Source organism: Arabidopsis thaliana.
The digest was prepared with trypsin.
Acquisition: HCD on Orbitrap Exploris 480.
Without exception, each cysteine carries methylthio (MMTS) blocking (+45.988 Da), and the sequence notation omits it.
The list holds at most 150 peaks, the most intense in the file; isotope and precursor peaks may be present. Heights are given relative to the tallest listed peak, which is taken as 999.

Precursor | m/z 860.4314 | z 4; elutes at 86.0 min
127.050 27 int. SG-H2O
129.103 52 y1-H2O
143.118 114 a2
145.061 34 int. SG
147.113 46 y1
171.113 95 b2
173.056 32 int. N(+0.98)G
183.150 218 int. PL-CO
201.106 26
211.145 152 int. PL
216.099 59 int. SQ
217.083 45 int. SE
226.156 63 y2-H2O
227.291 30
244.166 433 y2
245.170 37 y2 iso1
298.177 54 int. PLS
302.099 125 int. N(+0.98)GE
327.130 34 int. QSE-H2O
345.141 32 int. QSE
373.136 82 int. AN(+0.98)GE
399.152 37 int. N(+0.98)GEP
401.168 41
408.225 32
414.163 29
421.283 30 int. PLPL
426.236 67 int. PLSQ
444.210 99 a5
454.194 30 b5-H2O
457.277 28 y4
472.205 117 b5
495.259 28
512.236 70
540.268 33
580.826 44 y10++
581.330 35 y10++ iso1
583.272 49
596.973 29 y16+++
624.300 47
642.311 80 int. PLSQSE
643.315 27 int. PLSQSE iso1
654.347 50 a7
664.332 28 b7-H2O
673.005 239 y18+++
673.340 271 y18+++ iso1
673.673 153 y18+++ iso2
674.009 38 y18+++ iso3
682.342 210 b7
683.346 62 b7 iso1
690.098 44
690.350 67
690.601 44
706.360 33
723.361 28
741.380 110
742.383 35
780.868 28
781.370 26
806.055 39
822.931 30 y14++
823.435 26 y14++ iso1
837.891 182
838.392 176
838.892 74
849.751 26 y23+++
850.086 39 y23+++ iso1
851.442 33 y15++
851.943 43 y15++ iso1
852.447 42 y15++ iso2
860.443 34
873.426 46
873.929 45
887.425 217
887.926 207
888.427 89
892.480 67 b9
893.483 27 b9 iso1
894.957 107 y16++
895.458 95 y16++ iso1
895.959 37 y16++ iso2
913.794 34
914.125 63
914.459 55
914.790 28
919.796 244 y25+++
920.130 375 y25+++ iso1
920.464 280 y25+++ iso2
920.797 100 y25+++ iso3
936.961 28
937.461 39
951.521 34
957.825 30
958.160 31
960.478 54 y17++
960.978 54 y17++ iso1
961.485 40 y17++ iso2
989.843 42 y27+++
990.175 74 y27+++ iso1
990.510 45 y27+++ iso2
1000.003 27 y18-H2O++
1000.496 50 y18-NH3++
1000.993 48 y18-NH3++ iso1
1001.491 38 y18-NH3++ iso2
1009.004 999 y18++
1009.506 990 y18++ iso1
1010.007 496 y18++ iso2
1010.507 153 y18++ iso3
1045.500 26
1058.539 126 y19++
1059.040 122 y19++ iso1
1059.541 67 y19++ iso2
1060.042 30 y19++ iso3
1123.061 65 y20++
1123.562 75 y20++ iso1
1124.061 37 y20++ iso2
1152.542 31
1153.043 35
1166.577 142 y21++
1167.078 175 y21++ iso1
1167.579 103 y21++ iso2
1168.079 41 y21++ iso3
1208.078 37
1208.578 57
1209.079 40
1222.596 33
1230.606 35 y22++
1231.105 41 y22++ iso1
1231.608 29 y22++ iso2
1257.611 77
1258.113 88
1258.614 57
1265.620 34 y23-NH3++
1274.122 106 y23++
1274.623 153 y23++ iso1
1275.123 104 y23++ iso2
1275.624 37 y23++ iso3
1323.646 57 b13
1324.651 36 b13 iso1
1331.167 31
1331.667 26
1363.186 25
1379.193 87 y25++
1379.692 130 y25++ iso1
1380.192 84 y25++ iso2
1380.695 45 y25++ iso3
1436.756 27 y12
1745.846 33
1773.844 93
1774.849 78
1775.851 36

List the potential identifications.
  VAN(+0.98)GEPLPLSQSEVPMSGHAFEARIYAENVPK 0.95

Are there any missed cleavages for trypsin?
Cleavage was missed after R24, for a total of 1.

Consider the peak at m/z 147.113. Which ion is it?
The signal at m/z 147.113 is annotated y1: the last residue (K), charge 1+.

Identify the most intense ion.
m/z 1009.004 is due to y18++, that is, the last 18 residues (PMSGHAFEARIYAENVPK), charge 2+.